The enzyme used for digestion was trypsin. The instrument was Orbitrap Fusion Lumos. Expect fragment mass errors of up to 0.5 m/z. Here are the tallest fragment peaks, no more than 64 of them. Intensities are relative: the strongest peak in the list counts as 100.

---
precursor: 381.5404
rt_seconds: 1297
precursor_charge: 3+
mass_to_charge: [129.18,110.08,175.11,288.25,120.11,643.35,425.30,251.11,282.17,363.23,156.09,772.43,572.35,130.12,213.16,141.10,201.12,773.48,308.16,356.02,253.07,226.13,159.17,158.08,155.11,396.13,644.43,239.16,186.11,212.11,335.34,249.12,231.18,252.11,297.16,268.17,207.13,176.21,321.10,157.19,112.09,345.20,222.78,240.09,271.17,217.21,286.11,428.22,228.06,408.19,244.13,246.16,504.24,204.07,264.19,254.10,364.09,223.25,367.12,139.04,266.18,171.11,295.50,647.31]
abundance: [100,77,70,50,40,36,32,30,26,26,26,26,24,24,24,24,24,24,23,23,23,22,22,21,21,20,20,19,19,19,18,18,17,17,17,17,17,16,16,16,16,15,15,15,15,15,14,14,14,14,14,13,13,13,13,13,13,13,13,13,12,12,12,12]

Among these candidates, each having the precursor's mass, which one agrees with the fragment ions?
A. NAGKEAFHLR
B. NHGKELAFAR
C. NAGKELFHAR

It's A: NAGKEAFHLR. For the b and y ions, the match counts are 11 for A, 4 for B and 6 for C.

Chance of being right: 99%
Assigned peaks:
immonium H 110.08
immonium F 120.11
a(2) or y(1)-17 158.08
y(1) 175.11
b(2) 186.11
b(3)-17 226.13
b(5)^2 251.11
y(2)-17 271.17
b(6)^2 or b(8)^3 286.11
y(2) 288.25
y(3) 425.30
b(8)^2 428.22
y(4) 572.35
y(5) 643.35
y(5) 13C 644.43
y(6) 772.43